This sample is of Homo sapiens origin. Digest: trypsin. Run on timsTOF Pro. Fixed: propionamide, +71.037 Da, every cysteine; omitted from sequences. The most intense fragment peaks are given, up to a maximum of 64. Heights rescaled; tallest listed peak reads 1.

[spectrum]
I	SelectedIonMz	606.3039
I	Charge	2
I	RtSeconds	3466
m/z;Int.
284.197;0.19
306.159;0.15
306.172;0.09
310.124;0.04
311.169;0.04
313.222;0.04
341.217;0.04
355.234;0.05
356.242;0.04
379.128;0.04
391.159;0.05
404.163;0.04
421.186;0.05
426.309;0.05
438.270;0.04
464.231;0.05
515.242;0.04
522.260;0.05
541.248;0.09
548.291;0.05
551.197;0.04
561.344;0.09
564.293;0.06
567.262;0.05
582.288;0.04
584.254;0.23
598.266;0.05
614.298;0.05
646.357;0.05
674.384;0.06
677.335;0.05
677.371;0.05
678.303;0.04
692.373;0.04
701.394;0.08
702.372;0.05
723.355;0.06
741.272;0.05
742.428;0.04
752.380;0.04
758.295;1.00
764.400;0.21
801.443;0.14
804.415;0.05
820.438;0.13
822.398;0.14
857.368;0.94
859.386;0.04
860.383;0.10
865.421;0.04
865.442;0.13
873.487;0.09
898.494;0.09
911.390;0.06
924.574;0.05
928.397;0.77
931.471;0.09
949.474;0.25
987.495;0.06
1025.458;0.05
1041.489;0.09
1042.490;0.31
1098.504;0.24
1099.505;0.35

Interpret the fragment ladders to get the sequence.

The neutral mass calculated from the precursor m/z 606.3039 and charge 2+ is 1210.593 Da.

y series, read from the C-terminus, beginning at water plus a proton (19.018):
y2 306.159: +287.141 = possibly C(+71.04) + L/I, or M + R, or T + W
y3 421.186: +115.027 = D
y4 584.254: +163.068 = Y
y5 758.295: +174.041 = C(+71.04)
y6 857.368: +99.073 = V
y7 928.397: +71.029 = A
y8 1041.489: +113.092 = L/I
y9 1098.504: +57.015 = G
The gap from the last y ion to the whole peptide (MH+) is 113.10, which corresponds to L/I

In the b series, reading runs from the N-terminus and begins at a proton (1.007):
b? 284.197: +283.190 = a gap (residues unknown)
b? 355.234: +71.037 = A

Result: LGLAVCYD{287.141}, incomplete where a mass is shown. Read L as L or I.

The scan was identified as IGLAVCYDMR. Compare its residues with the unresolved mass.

MR weighs 287.142, for the gap of 287.141.
The peptide's calculated mass is 1210.584 Da.

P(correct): 99%
Identified fragments:
  284.197 b3
  306.159 y2
  341.217 internal-GLAV
  355.234 b4
  404.163 y3-NH3
  421.186 y3
  541.248 y9-NH3++
  584.254 y4
  741.272 y5-NH3
  758.295 y5
  857.368 y6
  928.397 y7
  1041.489 y8
  1098.504 y9